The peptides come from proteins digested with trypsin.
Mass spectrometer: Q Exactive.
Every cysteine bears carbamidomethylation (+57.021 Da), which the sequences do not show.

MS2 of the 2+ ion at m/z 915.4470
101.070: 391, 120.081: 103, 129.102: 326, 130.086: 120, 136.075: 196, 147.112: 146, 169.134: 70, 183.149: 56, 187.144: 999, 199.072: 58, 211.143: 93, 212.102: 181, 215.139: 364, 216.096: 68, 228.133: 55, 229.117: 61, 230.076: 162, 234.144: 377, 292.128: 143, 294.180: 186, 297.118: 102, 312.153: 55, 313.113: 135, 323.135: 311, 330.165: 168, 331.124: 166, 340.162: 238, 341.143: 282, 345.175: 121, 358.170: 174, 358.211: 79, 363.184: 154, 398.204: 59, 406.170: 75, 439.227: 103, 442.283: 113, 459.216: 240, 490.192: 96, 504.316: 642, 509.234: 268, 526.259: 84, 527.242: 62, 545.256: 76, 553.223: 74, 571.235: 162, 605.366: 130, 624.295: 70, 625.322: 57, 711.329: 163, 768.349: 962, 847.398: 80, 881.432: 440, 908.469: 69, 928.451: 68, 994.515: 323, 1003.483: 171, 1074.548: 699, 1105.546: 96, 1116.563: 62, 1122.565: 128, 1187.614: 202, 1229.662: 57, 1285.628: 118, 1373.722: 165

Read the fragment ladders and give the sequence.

The precursor m/z of 915.4470 at charge 2+ translates to a neutral mass of 1828.879 Da.

The y series is read from the C-terminus and starts from water plus a proton (19.018):
y1 147.112: +128.094 = K
y2 234.144: +87.032 = S
y3 363.184: +129.040 = E
y5 624.295: +261.111 = a gap that fits F + N (order open)
y6 711.329: +87.034 = S
y7 768.349: +57.020 = G
y8 881.432: +113.083 = L/I
y9 994.515: +113.083 = L/I
y10 1122.565: +128.050 = Q
y11 1285.628: +163.063 = Y
Gap between the last y ion and the whole peptide (MH+): 544.26 = a gap, left open

b series, reading in from the N-terminus, initial value a proton (1.007):
b2 215.139: +214.132 = a gap that fits L/I + T (order open)
b3 330.165: +115.026 = D
b5 545.256: +215.091 = a gap that fits N + T, or Q + S (order open)

Together the steps give (214.132 Da)D(215.091 Da)YQLLGS(261.111 Da)ESK, with each open stretch written as its mass. L is written for L/I.

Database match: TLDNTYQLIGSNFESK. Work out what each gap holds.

214.132: TL, 214.132 by calculation
215.091: NT, 215.091 by calculation
261.111: NF, 261.111 by calculation
Total: 1828.884 Da calculated, 1828.879 Da from the precursor.

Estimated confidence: 99%
Peak labels:
101.070,immonium Q
120.081,immonium F
129.102,y1-H2O
130.086,y1-NH3
136.075,immonium Y
147.112,y1
187.144,a2
215.139,b2
216.096,internal NT
229.117,internal LD
230.076,internal DN
234.144,y2
292.128,internal YQ
312.153,b3-H2O
313.113,internal DNT-H2O
330.165,b3
331.124,internal DNT
345.175,y3-H2O
363.184,y3
406.170,internal GSNF
527.242,b5-H2O
545.256,b5
624.295,y5
711.329,y6
768.349,y7
881.432,y8
994.515,y9
1105.546,y10-NH3
1122.565,y10
1285.628,y11
Apparently also in the isolation window: QTQVSVLPEGGETPLFK (2+, m/z 915.49): y2 294.180, b3 358.170, y4 504.316, y5 605.366, y10 1074.548, y13 1373.722